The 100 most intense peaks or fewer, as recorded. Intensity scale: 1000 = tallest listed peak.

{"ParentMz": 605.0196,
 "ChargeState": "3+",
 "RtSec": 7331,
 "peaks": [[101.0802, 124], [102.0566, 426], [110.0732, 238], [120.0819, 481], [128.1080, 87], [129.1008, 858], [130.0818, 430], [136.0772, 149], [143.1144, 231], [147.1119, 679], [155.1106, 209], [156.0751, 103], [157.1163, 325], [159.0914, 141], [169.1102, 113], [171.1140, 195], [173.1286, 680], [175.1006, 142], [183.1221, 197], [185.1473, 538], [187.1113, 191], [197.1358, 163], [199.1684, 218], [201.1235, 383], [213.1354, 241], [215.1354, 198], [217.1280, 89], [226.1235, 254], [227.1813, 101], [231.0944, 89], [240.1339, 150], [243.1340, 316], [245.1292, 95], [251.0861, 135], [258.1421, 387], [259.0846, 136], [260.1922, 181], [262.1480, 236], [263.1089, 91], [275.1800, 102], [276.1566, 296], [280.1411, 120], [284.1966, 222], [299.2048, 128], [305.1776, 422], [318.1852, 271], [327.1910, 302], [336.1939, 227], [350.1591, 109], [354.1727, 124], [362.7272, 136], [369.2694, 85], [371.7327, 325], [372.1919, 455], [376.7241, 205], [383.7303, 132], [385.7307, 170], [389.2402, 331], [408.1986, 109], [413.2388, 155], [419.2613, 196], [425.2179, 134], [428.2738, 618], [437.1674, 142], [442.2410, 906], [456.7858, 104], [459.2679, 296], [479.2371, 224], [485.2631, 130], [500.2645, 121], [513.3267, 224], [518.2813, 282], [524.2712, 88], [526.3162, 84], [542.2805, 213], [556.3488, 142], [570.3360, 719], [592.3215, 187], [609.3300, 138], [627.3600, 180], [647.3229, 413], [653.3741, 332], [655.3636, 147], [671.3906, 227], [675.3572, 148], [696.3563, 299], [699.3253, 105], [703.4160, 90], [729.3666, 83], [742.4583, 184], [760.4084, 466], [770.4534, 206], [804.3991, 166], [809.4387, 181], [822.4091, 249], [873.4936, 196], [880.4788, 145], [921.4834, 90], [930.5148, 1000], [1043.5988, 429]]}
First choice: RGIDKTVLGLIEELEK, confident, 99%
Modified residues: none | Error: +0.7 ppm | Intensity explained: 42% | Bond coverage: 12 of 15 | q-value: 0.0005 | Precursor neutral mass: 1812.037 Da | Residues the ladder does not order: R1-D4
Peaks accounted for: 102.0566 is imm(E), 129.1008 is y1-H2O, 147.1119 is y1, 258.1421 is y2-H2O, 276.1566 is y2, 284.1966 is int(LGL), 327.1910 is b6-H2O^2+, 336.1939 is b6^2+, 372.1919 is y6-NH3^2+, 376.7241 is b7-H2O^2+, 385.7307 is b7^2+, 389.2402 is y3, 413.2388 is int(GLIE), 425.2179 is b4-NH3, 442.2410 is b4, 485.2631 is int(LIEE), 518.2813 is y4, 570.3360 is b5, 647.3229 is y5, 653.3741 is b6-H2O, 671.3906 is b6, 742.4583 is a7, 760.4084 is y6, 770.4534 is b7, 873.4936 is y7, 930.5148 is y8, 1043.5988 is y9

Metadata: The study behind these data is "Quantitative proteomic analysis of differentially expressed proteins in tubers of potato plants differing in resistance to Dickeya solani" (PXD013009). Organism(s): Solanum tuberosum. Experimental condition: material: tuber tissue. The proteins underwent trypsin digestion. The experiment used Q Exactive as its mass spectrometer.